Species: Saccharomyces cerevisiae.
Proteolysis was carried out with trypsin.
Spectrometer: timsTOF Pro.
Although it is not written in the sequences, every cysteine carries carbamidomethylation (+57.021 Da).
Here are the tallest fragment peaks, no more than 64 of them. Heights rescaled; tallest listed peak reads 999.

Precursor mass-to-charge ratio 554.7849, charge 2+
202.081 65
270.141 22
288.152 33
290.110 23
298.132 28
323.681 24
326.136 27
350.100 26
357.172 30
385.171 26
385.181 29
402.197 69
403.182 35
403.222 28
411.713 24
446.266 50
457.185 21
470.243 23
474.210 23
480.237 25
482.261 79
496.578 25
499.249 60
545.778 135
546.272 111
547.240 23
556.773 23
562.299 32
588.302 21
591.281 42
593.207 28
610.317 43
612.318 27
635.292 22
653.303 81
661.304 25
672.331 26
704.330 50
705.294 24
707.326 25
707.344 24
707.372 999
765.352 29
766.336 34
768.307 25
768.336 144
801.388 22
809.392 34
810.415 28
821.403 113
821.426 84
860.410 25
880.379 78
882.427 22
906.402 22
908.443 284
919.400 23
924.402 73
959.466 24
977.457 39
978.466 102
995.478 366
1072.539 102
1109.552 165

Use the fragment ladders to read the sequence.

The precursor has m/z 554.7849 and charge 2+, which gives a neutral mass of 1107.555 Da.

The y-ion series, read from the C-terminus, with a start of 19.018 (water plus a proton):
y ion 482.261: +463.243 = an unassigned stretch
y ion 610.317: +128.056 = Q
y ion 707.372: +97.055 = P
y ion 821.426: +114.054 = N
y ion 908.443: +87.017 = S
y ion 995.478: +87.035 = S
The last y ion falls 113.08 short of MH+, which corresponds to L/I

b series from the N-terminal end, starting value H+ (1.007):
b ion 288.152: +287.145 = a gap that fits M + R, or T + W (order open)
b ion 402.197: +114.045 = N
b ion 499.249: +97.052 = P

Combined: LSSNPQ<463.243>. These steps give only the mass of each gap. Mass does not tell L from I, so L stands for either.

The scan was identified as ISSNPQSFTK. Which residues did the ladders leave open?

SFTK weighs 463.243, for the gap of 463.243.
The whole peptide comes to 1107.556 Da, against 1107.555 measured.

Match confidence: 99%
Labelled peaks: 202.081 is SN internal | 270.141 is b3-H2O | 288.152 is b3 | 385.171 is b4-NH3 | 402.197 is b4 | 482.261 is y4 | 499.249 is b5 | 545.778 is p-H2O(2+) | 546.272 is p-NH3(2+) | 610.317 is y5 | 707.372 is y6 | 821.426 is y7 | 908.443 is y8 | 977.457 is y9-H2O | 978.466 is y9-NH3 | 995.478 is y9